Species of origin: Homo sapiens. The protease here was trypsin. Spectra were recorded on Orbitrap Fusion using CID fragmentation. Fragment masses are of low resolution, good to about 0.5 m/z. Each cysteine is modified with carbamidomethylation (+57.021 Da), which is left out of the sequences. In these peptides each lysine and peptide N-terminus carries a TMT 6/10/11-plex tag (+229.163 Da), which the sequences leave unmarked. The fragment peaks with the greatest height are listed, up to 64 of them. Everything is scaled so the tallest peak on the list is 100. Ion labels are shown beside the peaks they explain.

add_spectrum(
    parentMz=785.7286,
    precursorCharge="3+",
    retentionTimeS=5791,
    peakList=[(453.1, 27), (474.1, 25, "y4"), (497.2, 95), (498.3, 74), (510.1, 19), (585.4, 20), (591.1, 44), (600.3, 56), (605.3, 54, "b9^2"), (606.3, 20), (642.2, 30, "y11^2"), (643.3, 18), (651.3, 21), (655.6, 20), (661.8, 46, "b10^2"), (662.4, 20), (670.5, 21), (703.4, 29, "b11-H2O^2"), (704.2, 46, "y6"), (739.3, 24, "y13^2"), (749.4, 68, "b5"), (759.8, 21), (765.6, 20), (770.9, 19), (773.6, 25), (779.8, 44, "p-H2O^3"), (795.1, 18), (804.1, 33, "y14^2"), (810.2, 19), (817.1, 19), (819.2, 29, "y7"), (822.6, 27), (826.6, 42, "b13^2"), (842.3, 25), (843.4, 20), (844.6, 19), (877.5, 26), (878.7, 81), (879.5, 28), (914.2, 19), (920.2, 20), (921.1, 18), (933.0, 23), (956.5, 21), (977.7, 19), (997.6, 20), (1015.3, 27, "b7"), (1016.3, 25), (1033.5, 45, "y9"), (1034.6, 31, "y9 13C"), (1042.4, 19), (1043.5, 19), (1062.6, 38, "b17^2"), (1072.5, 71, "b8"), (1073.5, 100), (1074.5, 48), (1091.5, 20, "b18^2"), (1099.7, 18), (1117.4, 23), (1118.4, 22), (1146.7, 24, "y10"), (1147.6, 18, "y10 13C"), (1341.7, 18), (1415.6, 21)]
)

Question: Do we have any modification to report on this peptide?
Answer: No, nothing to report.

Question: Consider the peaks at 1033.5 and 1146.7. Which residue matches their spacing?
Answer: The gap equals 113.2 and corresponds to leucine or isoleucine (L/I), which has a residue mass of 113.1.

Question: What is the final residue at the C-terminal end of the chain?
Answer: Arginine, written R.

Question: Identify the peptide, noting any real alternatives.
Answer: FSGIDEHGHLTIDTELEGR (confidence 99%)

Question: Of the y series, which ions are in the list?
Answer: y4, y6, y7, y9, y10, y11, y13 and y14.

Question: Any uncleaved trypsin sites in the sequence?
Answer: The peptide contains none.

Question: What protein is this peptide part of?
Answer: Nidogen-1 (NID1, P14543), residues 537 to 555.

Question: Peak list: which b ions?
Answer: b5, b7, b8, b9, b10, b13, b17 and b18.